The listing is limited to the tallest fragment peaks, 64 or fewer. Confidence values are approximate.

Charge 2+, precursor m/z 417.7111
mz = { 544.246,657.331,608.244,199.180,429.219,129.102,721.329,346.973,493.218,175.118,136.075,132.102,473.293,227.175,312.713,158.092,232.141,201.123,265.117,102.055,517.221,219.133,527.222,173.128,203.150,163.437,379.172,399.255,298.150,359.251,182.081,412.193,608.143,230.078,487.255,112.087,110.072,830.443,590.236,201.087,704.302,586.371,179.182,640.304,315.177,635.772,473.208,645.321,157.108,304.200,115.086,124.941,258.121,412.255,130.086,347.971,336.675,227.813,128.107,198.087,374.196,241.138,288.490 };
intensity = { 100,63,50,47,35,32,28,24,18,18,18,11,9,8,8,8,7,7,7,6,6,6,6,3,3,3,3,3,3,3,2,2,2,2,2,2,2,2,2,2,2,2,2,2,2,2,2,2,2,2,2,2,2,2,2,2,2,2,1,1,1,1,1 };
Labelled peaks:
| m/z | ion |
|---|---|
| 112.09 | imm(R-NH3) |
| 157.11 | y1-H2O+ |
| 158.09 | y1-NH3+ |
| 175.12 | y1+ |
| 199.18 | a2+ |
| 227.18 | b2+ |
| 232.14 | y2+ |
| 315.18 | y3-CH4SO+ |
| 379.17 | y3+ |
| 429.22 | y4-CH4SO+ |
| 493.22 | y4+ |
| 544.25 | y5-CH4SO+ |
| 590.24 | y5-H2O+ |
| 608.24 | y5+ |
| 657.33 | y6-CH4SO+ |
| 704.30 | y6-NH3+ |
| 721.33 | y6+ |
Interpretation: ILDNM(+15.99)GR (confident)
Precursor mass error: +1.3 ppm; Bond coverage: 6 of 6; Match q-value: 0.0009; Precursor neutral mass: 833.408 Da; Order not shown by the fragments: none

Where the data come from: Sampled organism(s): Sus scrofa domesticus. Proteins were cut into peptides with trypsin. The instrument used was Q Exactive.